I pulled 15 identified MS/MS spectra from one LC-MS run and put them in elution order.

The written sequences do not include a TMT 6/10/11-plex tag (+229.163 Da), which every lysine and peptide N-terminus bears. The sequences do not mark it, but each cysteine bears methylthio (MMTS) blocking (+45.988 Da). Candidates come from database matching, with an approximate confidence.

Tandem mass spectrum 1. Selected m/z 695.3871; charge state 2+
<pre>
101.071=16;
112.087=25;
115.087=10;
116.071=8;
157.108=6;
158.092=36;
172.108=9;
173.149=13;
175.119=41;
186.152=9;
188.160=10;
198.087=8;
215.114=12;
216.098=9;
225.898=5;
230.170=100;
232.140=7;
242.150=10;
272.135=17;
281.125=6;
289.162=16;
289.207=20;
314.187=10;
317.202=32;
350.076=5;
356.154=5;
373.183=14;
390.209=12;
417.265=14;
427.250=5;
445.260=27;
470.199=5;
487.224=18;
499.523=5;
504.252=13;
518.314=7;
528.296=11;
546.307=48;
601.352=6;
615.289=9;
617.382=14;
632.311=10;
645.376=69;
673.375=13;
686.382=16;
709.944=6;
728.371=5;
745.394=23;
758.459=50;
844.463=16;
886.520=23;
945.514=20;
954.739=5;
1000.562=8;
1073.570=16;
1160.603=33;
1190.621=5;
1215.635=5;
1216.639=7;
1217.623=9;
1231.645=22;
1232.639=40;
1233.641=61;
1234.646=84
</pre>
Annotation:
mz,ion
175.12,y(1)
232.14,y(2)
289.16,y(3)
390.21,y(4)
504.25,y(5)
632.31,y(6)
745.39,y(7)
844.46,y(8)
945.51,y(9)
1073.57,y(10)
317.20,b(1)
445.26,b(2)
546.31,b(3)
645.38,b(4)
758.46,b(5)
886.52,b(6)
1000.56,b(7)
157.11,y(1)-H2O
158.09,y(1)-NH3
215.11,y(2)-NH3
272.14,y(3)-NH3
373.18,y(4)-NH3
487.22,y(5)-NH3
615.29,y(6)-NH3
728.37,y(7)-NH3
427.25,b(2)-H2O
528.30,b(3)-H2O
289.21,a(1)
417.27,a(2)
518.31,a(3)
617.38,a(4)
686.38,prec-H2O²⁺
198.09,int. NT-H2O
216.10,int. NT
242.15,int. LQ
101.07,Q immonium
112.09,R-NH3 immonium
230.17,tag ion
Interpretation: SQTVLQNTGGR [confident, 99%]

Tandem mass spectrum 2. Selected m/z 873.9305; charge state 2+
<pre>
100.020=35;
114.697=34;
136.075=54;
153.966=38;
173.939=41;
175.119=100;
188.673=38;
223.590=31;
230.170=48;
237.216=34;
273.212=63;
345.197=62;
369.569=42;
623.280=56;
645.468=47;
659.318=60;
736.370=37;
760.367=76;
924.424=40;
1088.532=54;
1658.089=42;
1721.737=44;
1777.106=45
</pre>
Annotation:
mz,ion
175.12,y(1)
1088.53,y(9)
345.20,b(1)
659.32,b(4)
760.37,b(5)
623.28,y(5)-NH3
136.08,Y immonium
230.17,tag ion
Interpretation: DAQDTYAINSYTR [probable, 90%]

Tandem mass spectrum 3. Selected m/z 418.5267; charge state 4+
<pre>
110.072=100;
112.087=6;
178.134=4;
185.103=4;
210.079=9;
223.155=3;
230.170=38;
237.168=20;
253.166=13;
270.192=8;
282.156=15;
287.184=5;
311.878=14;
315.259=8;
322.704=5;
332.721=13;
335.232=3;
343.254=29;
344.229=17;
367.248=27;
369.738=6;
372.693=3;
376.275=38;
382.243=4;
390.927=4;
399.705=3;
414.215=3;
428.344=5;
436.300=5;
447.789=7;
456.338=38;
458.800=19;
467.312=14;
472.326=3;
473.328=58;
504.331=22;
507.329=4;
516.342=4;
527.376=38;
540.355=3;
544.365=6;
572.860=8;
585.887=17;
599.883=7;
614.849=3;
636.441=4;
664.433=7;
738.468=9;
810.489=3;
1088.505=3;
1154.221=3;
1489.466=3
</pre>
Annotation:
mz,ion
376.28,y(1)
473.33,y(2)
237.17,y(2)²⁺
544.37,y(3)
738.47,y(5)
369.74,y(5)²⁺
447.79,y(6)²⁺
504.33,y(7)²⁺
572.86,y(8)²⁺
382.24,y(8)³⁺
343.25,b(1)
456.34,b(2)
527.38,b(3)
664.43,b(4)
332.72,b(4)²⁺
467.31,b(6)²⁺
311.88,b(6)³⁺
344.23,b(7)³⁺
599.88,b(9)²⁺
458.80,b(6)-NH3²⁺
507.33,b(7)-NH3²⁺
315.26,a(1)
428.34,a(2)
636.44,a(4)
270.19,int. IR
110.07,H immonium
112.09,R-NH3 immonium
230.17,tag ion
Interpretation: LLAHIRPPAPK [confident, 99%]

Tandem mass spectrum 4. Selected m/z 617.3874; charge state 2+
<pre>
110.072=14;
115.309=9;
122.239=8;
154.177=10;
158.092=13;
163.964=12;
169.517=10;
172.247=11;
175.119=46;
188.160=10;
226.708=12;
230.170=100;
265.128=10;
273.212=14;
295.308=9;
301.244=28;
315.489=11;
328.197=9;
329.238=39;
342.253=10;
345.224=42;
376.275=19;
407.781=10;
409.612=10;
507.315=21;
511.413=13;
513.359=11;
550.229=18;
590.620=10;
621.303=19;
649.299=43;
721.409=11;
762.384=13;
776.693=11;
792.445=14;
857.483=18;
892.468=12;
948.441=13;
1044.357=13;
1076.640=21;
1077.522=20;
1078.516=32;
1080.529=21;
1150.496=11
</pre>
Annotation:
mz,ion
376.28,y(1)
507.32,y(2)
721.41,y(4)
792.45,y(5)
329.24,b(1)
513.36,b(3)
301.24,a(1)
230.17,tag ion
Interpretation: VLAVDMK [probable, 95%]
Looks chimeric with: CNGVLEGIR, charge 2, m/z 618.33; its peaks: y(1) 175.12, y(3) 345.22, b(3) 550.23, b(4) 649.30, b(5) 762.38, y(8) 857.48, b(7) 948.44

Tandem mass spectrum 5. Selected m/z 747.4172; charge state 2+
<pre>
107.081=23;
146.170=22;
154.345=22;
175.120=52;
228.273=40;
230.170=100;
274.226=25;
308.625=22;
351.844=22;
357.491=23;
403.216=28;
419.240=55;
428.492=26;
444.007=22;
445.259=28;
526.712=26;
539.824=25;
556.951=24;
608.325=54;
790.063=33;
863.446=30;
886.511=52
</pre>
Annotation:
mz,ion
175.12,y(1)
419.24,y(3)
886.51,y(8)
445.26,b(3)
608.33,b(4)
863.45,b(7)
230.17,tag ion
Interpretation: SAGYPGTLVPFR [probable, 90%]

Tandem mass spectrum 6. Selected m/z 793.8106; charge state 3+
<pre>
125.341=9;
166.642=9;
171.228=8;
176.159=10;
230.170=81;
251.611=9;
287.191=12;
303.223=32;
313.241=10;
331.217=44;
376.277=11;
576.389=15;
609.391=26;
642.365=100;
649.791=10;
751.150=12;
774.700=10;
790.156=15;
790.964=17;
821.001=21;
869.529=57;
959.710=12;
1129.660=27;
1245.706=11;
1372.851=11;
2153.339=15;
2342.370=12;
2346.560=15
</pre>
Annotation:
mz,ion
376.28,y(1)
576.39,y(3)
1129.66,y(8)
821.00,y(11)²⁺
869.53,y(12)²⁺
331.22,b(1)
642.37,b(4)
303.22,a(1)
609.39,int. PPGK
230.17,tag ion
Interpretation: TPVDPPGKPEVIDVTK [probable, 90%]

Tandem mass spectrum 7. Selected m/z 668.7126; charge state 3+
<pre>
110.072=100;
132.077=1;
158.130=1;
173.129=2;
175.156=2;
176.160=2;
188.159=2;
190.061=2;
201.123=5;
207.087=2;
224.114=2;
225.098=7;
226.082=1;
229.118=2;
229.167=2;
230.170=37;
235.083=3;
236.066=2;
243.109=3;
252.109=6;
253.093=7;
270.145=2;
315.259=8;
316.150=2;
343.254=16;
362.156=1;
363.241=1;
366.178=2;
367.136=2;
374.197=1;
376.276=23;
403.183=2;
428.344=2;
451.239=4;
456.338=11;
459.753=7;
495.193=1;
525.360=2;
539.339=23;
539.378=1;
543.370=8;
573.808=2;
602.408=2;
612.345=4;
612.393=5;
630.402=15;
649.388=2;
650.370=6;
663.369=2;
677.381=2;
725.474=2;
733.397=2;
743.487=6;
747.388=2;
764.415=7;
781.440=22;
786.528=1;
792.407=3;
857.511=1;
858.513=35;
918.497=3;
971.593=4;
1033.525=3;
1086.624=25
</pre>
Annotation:
mz,ion
376.28,y(1)
539.34,y(2)
781.44,y(4)
918.50,y(5)
459.75,y(5)²⁺
1033.53,y(6)
573.81,y(7)²⁺
343.25,b(1)
456.34,b(2)
543.37,b(3)
630.40,b(4)
743.49,b(5)
858.51,b(6)
971.59,b(7)
1086.62,b(8)
612.35,b(9)²⁺
733.40,b(11)²⁺
649.39,y(3)-H2O
650.37,y(3)-NH3
764.42,y(4)-NH3
451.24,y(5)-NH3²⁺
525.36,b(3)-H2O
612.39,b(4)-H2O
725.47,b(5)-H2O
315.26,a(1)
428.34,a(2)
602.41,a(4)
173.13,int. LS-CO
201.12,int. LS
224.11,int. HN-CO
225.10,int. DH-CO
229.12,int. LD
243.11,int. NQ
252.11,int. HN
253.09,int. DH
316.15,int. SLD
366.18,int. IDH
367.14,int. DHN
403.18,int. SSLD
495.19,int. DHNQ
110.07,H immonium
230.17,tag ion
Interpretation: LLSSLDIDHNQYK [confident, 99%]

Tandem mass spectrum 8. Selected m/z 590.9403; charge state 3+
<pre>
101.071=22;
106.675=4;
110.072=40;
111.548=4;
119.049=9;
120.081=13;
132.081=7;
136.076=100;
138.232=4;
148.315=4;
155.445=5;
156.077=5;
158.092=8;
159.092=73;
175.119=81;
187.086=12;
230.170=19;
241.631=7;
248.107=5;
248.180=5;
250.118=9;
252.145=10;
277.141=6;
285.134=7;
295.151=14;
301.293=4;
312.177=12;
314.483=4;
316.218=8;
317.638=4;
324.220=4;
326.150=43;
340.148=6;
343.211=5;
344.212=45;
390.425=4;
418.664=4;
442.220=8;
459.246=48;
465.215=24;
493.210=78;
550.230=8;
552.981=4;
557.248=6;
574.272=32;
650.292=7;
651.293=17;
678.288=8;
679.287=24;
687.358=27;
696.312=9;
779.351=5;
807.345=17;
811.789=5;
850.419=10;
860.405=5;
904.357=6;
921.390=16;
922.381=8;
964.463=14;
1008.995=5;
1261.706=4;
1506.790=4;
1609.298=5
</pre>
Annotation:
mz,ion
175.12,y(1)
312.18,y(2)
459.25,y(3)
574.27,y(4)
687.36,y(5)
850.42,y(6)
964.46,y(7)
344.21,b(1)
493.21,b(2)
679.29,b(3)
807.35,b(4)
921.39,b(5)
158.09,y(1)-NH3
295.15,y(2)-NH3
442.22,y(3)-NH3
557.25,y(4)-NH3
904.36,b(5)-NH3
316.22,a(1)
465.22,a(2)
651.29,a(3)
779.35,a(4)
285.13,int. FH
101.07,Q immonium
110.07,H immonium
120.08,F immonium
136.08,Y immonium
159.09,W immonium
230.17,tag ion
Interpretation: NCWQNYLDFHR [confident, 99%]

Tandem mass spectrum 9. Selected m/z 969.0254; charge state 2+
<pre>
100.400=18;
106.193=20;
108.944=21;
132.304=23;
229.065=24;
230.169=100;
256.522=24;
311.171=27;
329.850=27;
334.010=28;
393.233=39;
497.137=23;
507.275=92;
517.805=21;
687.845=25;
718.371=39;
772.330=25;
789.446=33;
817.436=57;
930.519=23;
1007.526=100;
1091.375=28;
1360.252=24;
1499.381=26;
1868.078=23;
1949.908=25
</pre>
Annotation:
mz,ion
1007.53,y(7)
393.23,b(1)
507.28,b(2)
718.37,b(4)
817.44,b(5)
930.52,b(6)
789.45,a(5)
311.17,int. PNV
230.17,tag ion
Interpretation: YNPNVLPVQCTGK [probable, 90%]

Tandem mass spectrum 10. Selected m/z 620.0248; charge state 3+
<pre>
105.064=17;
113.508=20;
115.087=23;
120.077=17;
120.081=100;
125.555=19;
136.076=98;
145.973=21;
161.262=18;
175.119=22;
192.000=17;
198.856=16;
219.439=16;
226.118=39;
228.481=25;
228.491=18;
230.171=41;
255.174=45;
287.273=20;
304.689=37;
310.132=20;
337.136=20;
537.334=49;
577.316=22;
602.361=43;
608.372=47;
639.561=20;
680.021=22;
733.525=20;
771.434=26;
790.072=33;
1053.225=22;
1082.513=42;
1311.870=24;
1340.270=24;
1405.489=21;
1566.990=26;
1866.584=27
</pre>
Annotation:
mz,ion
175.12,y(1)
602.36,y(6)
537.33,b(3)
608.37,b(4)
304.69,b(4)²⁺
771.43,b(5)
120.08,F immonium
136.08,Y immonium
230.17,tag ion
Interpretation: HGIAYFPQIVSVAAR [probable, 90%]

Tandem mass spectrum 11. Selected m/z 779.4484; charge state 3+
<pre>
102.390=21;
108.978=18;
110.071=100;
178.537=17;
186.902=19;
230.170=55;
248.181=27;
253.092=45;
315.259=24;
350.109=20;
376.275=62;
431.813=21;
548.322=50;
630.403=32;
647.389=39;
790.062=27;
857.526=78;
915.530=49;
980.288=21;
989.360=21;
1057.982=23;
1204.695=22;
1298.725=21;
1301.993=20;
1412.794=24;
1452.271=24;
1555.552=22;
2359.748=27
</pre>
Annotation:
mz,ion
376.28,y(1)
548.32,y(3)
647.39,y(4)
857.53,y(6)
630.40,b(4)
915.53,b(7)
315.26,a(1)
253.09,int. HD
110.07,H immonium
230.17,tag ion
Interpretation: LVTSIGDVVNHDPIVGDK [probable, 90%]

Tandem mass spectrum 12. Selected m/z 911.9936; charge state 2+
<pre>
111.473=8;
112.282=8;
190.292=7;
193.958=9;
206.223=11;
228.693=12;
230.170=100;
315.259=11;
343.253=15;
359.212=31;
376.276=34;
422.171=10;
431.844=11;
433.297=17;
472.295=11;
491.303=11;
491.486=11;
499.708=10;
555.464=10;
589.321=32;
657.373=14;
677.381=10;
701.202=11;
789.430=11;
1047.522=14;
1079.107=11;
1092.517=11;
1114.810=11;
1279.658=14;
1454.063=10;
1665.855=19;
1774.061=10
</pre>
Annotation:
mz,ion
376.28,y(1)
491.30,y(2)
677.38,y(3)
343.25,b(1)
589.32,b(3)
789.43,b(5)
1047.52,b(7)
315.26,a(1)
230.17,tag ion
Interpretation: LMDVTEEVWDK [probable, 90%]

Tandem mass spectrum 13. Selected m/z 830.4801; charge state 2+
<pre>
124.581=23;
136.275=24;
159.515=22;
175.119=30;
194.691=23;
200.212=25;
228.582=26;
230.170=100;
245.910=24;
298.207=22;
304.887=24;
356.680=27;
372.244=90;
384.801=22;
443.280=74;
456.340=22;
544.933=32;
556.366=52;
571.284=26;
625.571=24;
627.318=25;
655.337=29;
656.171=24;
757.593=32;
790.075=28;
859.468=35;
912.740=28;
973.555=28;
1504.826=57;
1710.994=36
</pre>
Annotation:
mz,ion
175.12,y(1)
372.24,b(2)
443.28,b(3)
556.37,b(4)
859.47,b(7)
230.17,tag ion
Interpretation: AAAITSDILETLGR [probable, 90%]

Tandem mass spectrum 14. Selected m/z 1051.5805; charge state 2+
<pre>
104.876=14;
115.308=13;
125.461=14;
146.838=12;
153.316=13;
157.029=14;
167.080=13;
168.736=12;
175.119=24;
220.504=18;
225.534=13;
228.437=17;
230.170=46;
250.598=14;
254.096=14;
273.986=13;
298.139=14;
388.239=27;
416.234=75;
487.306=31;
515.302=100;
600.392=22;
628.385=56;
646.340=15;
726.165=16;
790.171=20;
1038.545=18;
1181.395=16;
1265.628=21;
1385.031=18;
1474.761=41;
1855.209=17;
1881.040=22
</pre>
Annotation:
mz,ion
175.12,y(1)
1038.55,y(9)
1474.76,y(13)
416.23,b(2)
515.30,b(3)
628.39,b(4)
388.24,a(2)
487.31,a(3)
600.39,a(4)
298.14,int. PEA
230.17,tag ion
Interpretation: GEVLPLPEANFPSFSLR [probable, 90%]

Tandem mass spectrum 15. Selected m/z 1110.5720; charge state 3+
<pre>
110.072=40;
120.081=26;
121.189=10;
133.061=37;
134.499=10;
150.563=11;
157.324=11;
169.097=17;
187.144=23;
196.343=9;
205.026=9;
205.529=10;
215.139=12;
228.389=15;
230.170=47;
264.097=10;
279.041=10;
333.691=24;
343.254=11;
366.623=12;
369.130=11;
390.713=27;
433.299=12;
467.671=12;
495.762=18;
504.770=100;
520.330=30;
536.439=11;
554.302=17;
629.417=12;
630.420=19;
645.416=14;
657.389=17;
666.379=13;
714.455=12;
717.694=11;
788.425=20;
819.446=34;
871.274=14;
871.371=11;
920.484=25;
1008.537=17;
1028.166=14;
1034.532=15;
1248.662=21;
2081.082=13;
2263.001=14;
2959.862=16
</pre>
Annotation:
mz,ion
433.30,y(2)
520.33,y(3)
657.39,y(4)
788.43,y(5)
819.45,b(5)
920.48,b(6)
1034.53,b(7)
1248.66,b(9)
110.07,H immonium
120.08,F immonium
230.17,tag ion
Interpretation: VDEFVTNTLSFDQINEAFELMHSGK [probable, 90%]

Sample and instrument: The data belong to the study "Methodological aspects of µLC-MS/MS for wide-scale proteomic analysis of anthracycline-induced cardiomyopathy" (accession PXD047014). Sampled organism(s): Oryctolagus cuniculus. The proteins underwent trypsin digestion. Fragmentation by HCD; spectra measured on Q Exactive.